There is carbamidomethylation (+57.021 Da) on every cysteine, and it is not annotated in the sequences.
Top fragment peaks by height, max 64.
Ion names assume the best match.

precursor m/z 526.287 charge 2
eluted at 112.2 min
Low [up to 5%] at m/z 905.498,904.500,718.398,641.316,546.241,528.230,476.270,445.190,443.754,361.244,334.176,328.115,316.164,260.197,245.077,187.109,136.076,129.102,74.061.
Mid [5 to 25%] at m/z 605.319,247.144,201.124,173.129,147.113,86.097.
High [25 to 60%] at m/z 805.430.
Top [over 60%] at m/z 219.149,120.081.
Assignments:
147.113	y1 +K
260.197	y2 +I
361.244	y3 +T
476.270	y4 +D
605.319	y5 +E
718.398	y6 +L
805.430	y7 +S
904.500	y8 +V
247.144	b2 +FV
334.176	b3 +S
129.102	y1-H2O
316.164	b3-H2O
219.149	a2
173.129	internal-SL-CO
187.109	internal-VS
201.124	internal-SL
245.077	internal-ED
445.190	internal-SLED
74.061	Imm-T
86.097	Imm-L/I
120.081	Imm-F
905.498	y8+i
Call: FVSLEDTIK, probability 99%
Formula: C48H78N10O16 | Backbone bonds with an ion: 8 of 8 | Protein: ATP synthase subunit beta (THAPS_41256, B5YP88) | Observed mass: 1050.559 Da

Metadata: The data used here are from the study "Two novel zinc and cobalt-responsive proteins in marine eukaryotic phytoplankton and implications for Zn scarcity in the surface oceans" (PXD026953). Sample conditions: organism: Thalassiosira pseudonana; strain: CCMP1335; material: whole cells; treatment: zinc added (no cobalt); time: log phase; medium: EDTA-buffered trace metal seawater medium. Protease used: trypsin. Data acquired on Q Exactive.